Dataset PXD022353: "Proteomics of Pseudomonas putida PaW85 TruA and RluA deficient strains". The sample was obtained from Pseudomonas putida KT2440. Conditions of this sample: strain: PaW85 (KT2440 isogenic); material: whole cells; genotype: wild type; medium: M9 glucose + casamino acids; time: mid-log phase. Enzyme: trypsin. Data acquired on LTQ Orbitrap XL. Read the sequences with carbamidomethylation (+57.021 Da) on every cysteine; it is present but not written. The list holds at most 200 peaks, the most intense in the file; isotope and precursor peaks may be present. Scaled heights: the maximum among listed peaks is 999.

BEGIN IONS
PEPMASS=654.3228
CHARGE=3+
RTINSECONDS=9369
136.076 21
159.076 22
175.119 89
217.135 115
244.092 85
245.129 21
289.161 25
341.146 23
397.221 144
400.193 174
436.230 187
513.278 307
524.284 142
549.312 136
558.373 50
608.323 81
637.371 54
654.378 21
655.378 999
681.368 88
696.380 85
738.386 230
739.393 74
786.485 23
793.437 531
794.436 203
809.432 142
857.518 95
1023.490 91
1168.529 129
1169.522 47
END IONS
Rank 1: RQDLPAGAEDDPFLFNR
Match confidence: confident
Not ruled out: n/a
Calculated mass: 1959.9439 Da
Mass error: +1.4 ppm
Bonds covered: 12 of 16
Protein's organism: Pseudomonas putida
Observed mass: 1959.947 Da
Fragment annotation:
  175.12 y1
  217.14 internal-PF-CO
  244.09 internal-QD
  245.13 internal-PF
  289.16 y2
  397.22 y6^2
  400.19 b3
  436.23 y3
  513.28 b4
  549.31 y4
  681.37 b6
  696.38 y5
  738.39 b7
  739.39 b7 isotope
  793.44 y6
  794.44 y6 isotope
  809.43 b8
  1023.49 y8
  1168.53 b11